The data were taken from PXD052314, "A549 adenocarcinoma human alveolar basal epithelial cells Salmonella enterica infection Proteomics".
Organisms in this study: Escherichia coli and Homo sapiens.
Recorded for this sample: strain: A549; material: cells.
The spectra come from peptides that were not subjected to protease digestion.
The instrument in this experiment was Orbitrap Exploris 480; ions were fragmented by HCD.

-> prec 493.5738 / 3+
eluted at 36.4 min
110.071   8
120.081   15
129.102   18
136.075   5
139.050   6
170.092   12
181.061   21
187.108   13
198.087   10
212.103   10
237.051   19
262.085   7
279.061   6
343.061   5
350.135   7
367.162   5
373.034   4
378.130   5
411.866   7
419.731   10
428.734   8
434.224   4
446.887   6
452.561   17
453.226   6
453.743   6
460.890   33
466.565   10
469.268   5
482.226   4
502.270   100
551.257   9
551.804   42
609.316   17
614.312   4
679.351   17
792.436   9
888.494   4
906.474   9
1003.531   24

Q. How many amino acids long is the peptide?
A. Its length is 12 residues.

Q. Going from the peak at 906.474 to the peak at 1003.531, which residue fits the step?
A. The match is proline (P): gap 97.057, residue mass 97.053.

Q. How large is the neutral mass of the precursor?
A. It comes to 1477.700 Da, via (m/z − 1.00728) × 3.

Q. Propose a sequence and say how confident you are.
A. NM(ox)DVPNIKRNDF
Reliability: almost certain, 99%

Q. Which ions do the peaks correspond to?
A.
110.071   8 [unknown]
120.081   15 [imm. F]
129.102   18 [unknown]
136.075   5 [unknown]
139.050   6 [unknown]
170.092   12 [unknown]
181.061   21 [unknown]
187.108   13 [unknown]
198.087   10 [b2-CH4SO]
212.103   10 [PN internal]
237.051   19 [unknown]
262.085   7 [b2]
279.061   6 [unknown]
343.061   5 [unknown]
350.135   7 [unknown]
367.162   5 [unknown]
373.034   4 [unknown]
378.130   5 [y3-NH3]
411.866   7 [unknown]
419.731   10 [unknown]
428.734   8 [unknown]
434.224   4 [unknown]
446.887   6 [unknown]
452.561   17 [unknown]
453.226   6 [unknown]
453.743   6 [y7^2+]
460.890   33 [unknown]
466.565   10 [unknown]
469.268   5 [unknown]
482.226   4 [unknown]
502.270   100 [y8^2+]
551.257   9 [y4]
551.804   42 [y9^2+]
609.316   17 [y10^2+]
614.312   4 [unknown]
679.351   17 [y5]
792.436   9 [y6]
888.494   4 [unknown]
906.474   9 [y7]
1003.531   24 [y8]